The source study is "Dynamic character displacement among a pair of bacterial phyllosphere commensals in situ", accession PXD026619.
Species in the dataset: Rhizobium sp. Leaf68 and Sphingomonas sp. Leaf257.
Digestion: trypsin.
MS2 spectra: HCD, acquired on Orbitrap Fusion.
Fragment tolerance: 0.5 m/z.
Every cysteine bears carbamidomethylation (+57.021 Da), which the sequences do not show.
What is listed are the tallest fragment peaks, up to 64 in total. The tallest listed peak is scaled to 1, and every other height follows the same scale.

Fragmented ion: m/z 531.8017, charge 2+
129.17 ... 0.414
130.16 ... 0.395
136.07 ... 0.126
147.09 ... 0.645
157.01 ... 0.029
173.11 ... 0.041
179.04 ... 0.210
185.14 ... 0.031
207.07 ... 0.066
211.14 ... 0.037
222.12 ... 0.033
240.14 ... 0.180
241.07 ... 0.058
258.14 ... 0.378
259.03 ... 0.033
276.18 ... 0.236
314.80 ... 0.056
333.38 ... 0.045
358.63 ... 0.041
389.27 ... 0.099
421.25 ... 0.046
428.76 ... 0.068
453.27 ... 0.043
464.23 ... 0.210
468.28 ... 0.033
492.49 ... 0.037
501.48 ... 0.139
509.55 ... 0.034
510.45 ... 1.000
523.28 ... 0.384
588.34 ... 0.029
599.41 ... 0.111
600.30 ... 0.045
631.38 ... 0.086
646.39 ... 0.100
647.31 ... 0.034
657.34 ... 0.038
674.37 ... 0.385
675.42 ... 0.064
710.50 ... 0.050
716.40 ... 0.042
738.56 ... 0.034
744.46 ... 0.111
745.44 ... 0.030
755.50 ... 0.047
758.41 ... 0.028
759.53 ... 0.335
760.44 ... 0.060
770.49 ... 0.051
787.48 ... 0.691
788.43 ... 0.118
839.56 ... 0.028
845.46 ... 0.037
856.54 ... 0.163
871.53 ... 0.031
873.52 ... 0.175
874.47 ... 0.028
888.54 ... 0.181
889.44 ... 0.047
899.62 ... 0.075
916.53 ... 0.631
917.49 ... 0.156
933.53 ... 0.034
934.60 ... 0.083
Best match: EGLFARIEK
Certainty: 0.55
Also possible: something else, 0.45
Neutral mass: 1061.589 Da
Peak assignments:
129.17 ... 0.414 y(1)-H2O
130.16 ... 0.395 unknown
136.07 ... 0.126 unknown
147.09 ... 0.645 y(1)
157.01 ... 0.029 unknown
173.11 ... 0.041 unknown
179.04 ... 0.210 unknown
185.14 ... 0.031 unknown
207.07 ... 0.066 unknown
211.14 ... 0.037 unknown
222.12 ... 0.033 unknown
240.14 ... 0.180 unknown
241.07 ... 0.058 unknown
258.14 ... 0.378 y(2)-H2O
259.03 ... 0.033 unknown
276.18 ... 0.236 y(2)
314.80 ... 0.056 unknown
333.38 ... 0.045 unknown
358.63 ... 0.041 unknown
389.27 ... 0.099 y(3)
421.25 ... 0.046 unknown
428.76 ... 0.068 unknown
453.27 ... 0.043 unknown
464.23 ... 0.210 unknown
468.28 ... 0.033 unknown
492.49 ... 0.037 unknown
501.48 ... 0.139 unknown
509.55 ... 0.034 unknown
510.45 ... 1.000 unknown
523.28 ... 0.384 precursor-H2O 2+
588.34 ... 0.029 unknown
599.41 ... 0.111 y(5)-NH3
600.30 ... 0.045 y(5)-NH3 isotope
631.38 ... 0.086 unknown
646.39 ... 0.100 a(6)
647.31 ... 0.034 unknown
657.34 ... 0.038 b(6)-NH3
674.37 ... 0.385 b(6)
675.42 ... 0.064 b(6) isotope
710.50 ... 0.050 unknown
716.40 ... 0.042 unknown
738.56 ... 0.034 unknown
744.46 ... 0.111 unknown
745.44 ... 0.030 unknown
755.50 ... 0.047 unknown
758.41 ... 0.028 unknown
759.53 ... 0.335 unknown
760.44 ... 0.060 unknown
770.49 ... 0.051 b(7)-NH3
787.48 ... 0.691 b(7)
788.43 ... 0.118 b(7) isotope
839.56 ... 0.028 unknown
845.46 ... 0.037 unknown
856.54 ... 0.163 unknown
871.53 ... 0.031 unknown
873.52 ... 0.175 unknown
874.47 ... 0.028 unknown
888.54 ... 0.181 a(8)
889.44 ... 0.047 unknown
899.62 ... 0.075 unknown
916.53 ... 0.631 b(8)
917.49 ... 0.156 b(8) isotope
933.53 ... 0.034 y(8)
934.60 ... 0.083 unknown